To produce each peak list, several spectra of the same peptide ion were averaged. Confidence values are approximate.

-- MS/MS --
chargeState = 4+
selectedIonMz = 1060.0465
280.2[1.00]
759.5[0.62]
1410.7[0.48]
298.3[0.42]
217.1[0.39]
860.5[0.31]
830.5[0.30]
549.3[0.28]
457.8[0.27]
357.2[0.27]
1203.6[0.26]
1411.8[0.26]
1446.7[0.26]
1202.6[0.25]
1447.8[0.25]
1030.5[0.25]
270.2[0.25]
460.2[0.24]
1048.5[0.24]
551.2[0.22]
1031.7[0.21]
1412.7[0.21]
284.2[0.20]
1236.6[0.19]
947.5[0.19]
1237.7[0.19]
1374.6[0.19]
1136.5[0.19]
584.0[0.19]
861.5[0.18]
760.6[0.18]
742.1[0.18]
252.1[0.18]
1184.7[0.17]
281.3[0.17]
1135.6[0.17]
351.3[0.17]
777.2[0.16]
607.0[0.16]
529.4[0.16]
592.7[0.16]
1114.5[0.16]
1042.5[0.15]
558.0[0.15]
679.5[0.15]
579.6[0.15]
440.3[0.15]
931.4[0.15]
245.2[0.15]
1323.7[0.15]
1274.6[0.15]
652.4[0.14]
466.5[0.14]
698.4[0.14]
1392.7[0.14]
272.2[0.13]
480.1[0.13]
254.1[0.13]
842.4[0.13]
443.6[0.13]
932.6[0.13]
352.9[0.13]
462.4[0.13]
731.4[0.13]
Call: ML[+6.0201]PNNKPTATTVTAPVTVPTASTTEPTVSSTSTSTPISTWR
Probability correct: 0.90
Runners-up: none
Formula: C176[13C]6H300N48O65S | Theoretical neutral mass: 4236.1567 Da | Share of listed intensity explained: 34% | Bonds covered: 12 of 40 | Species: Escherichia coli | Residues whose order the peaks leave open: M1-K6, P7-V12, T13-A14, P15-V28, P36-I37, S38-R41
Ion assignments:
352.9,b6(2+)
462.4,y3 or b4
549.3,y4
759.5,y6
760.6,y6 13C
842.4,y7-H2O
860.5,y7
861.5,y7 13C
947.5,y8
1030.5,y9-H2O
1048.5,y9
1135.6,y10
1236.6,y11
1274.6,b12
1323.7,y12
1392.7,y13-H2O
1410.7,y13
1411.8,y13 13C
1446.7,b14
1447.8,b14 13C

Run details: Organism: Escherichia coli. Note that fragmentation was by HCD. Fragment masses are of low resolution, good to about 0.5 m/z.